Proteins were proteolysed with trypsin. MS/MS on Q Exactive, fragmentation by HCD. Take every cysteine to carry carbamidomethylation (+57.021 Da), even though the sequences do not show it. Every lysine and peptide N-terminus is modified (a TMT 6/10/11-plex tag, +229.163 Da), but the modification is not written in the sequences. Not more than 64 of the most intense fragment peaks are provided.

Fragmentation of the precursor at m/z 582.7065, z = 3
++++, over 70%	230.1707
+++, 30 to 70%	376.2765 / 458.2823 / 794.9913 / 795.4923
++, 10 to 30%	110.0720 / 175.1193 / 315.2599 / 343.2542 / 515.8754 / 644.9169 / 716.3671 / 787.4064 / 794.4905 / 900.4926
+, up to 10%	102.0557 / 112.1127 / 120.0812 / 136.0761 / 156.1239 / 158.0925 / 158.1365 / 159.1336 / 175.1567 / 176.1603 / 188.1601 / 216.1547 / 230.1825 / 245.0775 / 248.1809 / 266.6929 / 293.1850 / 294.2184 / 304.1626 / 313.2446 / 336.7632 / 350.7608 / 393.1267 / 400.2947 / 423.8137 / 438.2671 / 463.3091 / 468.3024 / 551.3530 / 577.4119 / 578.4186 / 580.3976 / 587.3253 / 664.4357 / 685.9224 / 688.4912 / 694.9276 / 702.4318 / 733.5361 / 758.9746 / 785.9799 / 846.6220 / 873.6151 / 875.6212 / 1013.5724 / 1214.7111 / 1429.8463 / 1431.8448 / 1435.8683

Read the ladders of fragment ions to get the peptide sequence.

Precursor m/z 582.7065, charge 3+, neutral mass 1745.098 Da.

y ladder from the C-terminus, baseline water + proton = 19.018:
y1 376.2765: +357.2587 = K(+229.16)
y2 733.5361: +357.2596 = K(+229.16)
y3 846.6220: +113.0859 = L/I
Delta (MH+ - last y): 899.48 = an unread stretch

b series, N-terminal end first, starting from the mass of a proton (1.007):
b1 343.2542: +342.2469 = L/I with the terminal +229.16
b2 458.2823: +115.0281 = D
b3 587.3253: +129.0430 = E
b4 716.3671: +129.0418 = E
b5 787.4064: +71.0393 = A
b6 900.4926: +113.0862 = L/I
b7 1013.5724: +113.0798 = L/I
Interval from the last b ion to the full peptide (MH+ less H2O): 714.52 = a gap consistent with K(+229.16) + K(+229.16)

Assigned peptide LDEEALLKK, theoretical mass 1745.091 Da. The steps do not tell L from I, so the letters chosen there are not shown by the ladders.

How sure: near certain, 99%
Peaks accounted for: 102.0557 Imm-E, 230.1707 tag ion, 315.2599 a1, 343.2542 b1, 376.2765 y1, 423.8137 y3^2, 458.2823 b2, 515.8754 y5^2, 580.3976 y6^2, 587.3253 b3, 644.9169 y7^2, 685.9224 b8^2, 702.4318 y8^2, 716.3671 b4, 733.5361 y2, 787.4064 b5, 846.6220 y3, 900.4926 b6, 1013.5724 b7